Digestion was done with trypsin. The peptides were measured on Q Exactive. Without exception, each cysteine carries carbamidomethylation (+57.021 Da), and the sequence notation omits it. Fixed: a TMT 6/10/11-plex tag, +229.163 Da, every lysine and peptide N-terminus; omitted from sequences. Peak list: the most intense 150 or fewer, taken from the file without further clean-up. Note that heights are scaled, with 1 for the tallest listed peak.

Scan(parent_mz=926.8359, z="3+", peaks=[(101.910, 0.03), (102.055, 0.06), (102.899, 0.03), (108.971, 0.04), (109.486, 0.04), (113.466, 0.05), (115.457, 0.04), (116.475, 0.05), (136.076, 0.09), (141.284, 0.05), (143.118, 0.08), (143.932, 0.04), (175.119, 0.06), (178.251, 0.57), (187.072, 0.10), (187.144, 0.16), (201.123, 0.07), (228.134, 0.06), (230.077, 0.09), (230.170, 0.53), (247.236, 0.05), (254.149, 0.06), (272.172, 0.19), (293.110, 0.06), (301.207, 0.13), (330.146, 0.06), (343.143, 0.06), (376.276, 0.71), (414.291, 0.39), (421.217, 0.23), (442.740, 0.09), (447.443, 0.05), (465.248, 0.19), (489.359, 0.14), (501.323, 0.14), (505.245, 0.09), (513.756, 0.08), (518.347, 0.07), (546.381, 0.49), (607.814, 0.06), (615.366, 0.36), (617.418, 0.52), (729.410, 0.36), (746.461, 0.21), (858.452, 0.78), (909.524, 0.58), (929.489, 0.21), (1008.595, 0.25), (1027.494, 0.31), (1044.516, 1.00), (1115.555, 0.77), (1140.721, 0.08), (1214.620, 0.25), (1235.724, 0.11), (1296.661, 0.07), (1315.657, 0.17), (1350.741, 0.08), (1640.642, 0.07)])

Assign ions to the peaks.
102.055 (Imm-E), 136.076 (Imm-Y), 187.072 (internal AD), 201.123 (internal IS), 228.134 (internal GGL), 230.077 (internal DGG), 230.170 (tag ion), 293.110 (internal YE), 301.207 (b(1)), 376.276 (y(1)), 414.291 (b(2)), 489.359 (y(2)), 501.323 (b(3)), 546.381 (y(3)), 615.366 (b(4)), 617.418 (y(4)), 729.410 (b(5)), 746.461 (y(5)), 858.452 (b(6)), 909.524 (y(6)), 929.489 (b(7)), 1008.595 (y(7)), 1027.494 (b(8)-NH3), 1044.516 (b(8)), 1115.555 (b(9)), 1214.620 (b(10)), 1235.724 (y(10)), 1350.741 (y(11))

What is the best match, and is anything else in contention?
AISNNEADAVTLDGGLVYEAGLK [99%]

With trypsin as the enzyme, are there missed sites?
No site was missed.